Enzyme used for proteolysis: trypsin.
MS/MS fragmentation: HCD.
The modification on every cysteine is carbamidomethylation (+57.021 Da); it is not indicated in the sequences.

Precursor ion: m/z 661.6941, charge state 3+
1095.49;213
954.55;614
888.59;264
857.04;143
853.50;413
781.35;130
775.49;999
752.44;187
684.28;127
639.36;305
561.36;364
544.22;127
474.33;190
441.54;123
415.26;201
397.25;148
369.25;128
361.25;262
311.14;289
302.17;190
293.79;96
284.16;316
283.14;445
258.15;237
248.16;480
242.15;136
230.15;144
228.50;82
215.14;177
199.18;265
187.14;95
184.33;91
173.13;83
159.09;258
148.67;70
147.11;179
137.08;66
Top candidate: FYLQGGDWGAIITSLLTK
Confidence in the match: very strong
Modifications: none; Formula: C94H143N21O26; Mass error: +4.6 ppm; Precursor neutral mass: 1982.060 Da; Stretches of unproven order: F1-Y2, L3-D7, W8-A10, I12-T13
Interpreted peaks:
y1: 147.11
imm W: 159.09
IT-28 internal: 187.14
IT internal: 215.14
y2-18: 230.15
LQ internal: 242.15
y2: 248.16
a2: 283.14
ITS-18 internal: 284.16
ITS internal: 302.17
b2: 311.14
y3: 361.25
IITS internal: 415.26
y4: 474.33
y5: 561.36
y7: 775.49
b7: 781.35
y8: 888.59
b10: 1095.49